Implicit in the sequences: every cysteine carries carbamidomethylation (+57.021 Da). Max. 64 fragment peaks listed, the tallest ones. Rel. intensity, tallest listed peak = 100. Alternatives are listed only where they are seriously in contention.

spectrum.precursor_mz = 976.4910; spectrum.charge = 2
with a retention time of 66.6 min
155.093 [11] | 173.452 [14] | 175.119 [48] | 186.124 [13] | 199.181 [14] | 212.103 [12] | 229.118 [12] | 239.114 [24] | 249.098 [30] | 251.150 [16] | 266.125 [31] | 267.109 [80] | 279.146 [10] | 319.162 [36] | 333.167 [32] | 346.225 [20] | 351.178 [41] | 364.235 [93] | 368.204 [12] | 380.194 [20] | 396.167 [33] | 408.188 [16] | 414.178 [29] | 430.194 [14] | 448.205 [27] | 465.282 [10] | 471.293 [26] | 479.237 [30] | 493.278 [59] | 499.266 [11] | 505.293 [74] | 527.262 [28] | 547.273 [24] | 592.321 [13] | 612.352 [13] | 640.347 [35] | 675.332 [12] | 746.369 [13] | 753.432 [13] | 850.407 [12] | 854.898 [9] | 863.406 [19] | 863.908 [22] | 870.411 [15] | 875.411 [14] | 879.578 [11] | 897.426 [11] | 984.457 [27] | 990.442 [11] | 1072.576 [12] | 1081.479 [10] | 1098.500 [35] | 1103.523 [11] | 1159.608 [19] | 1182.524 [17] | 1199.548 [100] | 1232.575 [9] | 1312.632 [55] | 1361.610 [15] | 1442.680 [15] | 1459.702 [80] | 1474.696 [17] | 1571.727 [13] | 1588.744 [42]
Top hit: IIHEFITNSNYDAMKR
Assignment confidence: very high
Mods: none
Chemical formula: C86H134N24O26S
Monoisotopic mass: 1950.9622 Da
Backbone bonds with an ion: 10 of 15
Source protein: ParB/Sulfiredoxin domain-containing protein (HMPREF0397_1791, D5RF06)
Location: 77-92
Peak annotations: y10+ = 1199.548 | b3+ = 364.235 | y12+ = 1459.702 | internal HE = 267.109 | y4+ = 505.293 | b4+ = 493.278 | y11+ = 1312.632 | y1+ = 175.119 | y13+ = 1588.744 | y9+ = 1098.500 | b5+ = 640.347 | internal HEF-H2O = 396.167 | internal HE-H2O = 249.098 | internal HEF = 414.178 | internal IHEF = 527.262 | y8+ = 984.457 | internal HE-CO = 239.114 | y14++ M+1 = 863.908 | internal IHE = 380.194 | b3-H2O+ = 346.225 | y14++ = 863.406 | y10-NH3+ = 1182.524 | internal IH = 251.150 | y12-NH3+ = 1442.680 | a2+ = 199.181 | b6+ = 753.432 | y13-NH3+ = 1571.727 | a5+ = 612.352 | y7+ = 897.426 | a4+ = 465.282 | y9-NH3+ = 1081.479 | y14-NH3++ = 854.898

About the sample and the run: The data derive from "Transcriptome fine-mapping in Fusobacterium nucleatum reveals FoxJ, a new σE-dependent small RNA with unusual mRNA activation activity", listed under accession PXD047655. The sample was prepared from Fusobacterium nucleatum subsp. nucleatum ATCC 23726. Recorded for this sample: strain: ATCC 23726; material: cells; genome: NZ_CP028109.1. Protein cleavage by trypsin. MS2 spectra: HCD, acquired on Orbitrap Fusion.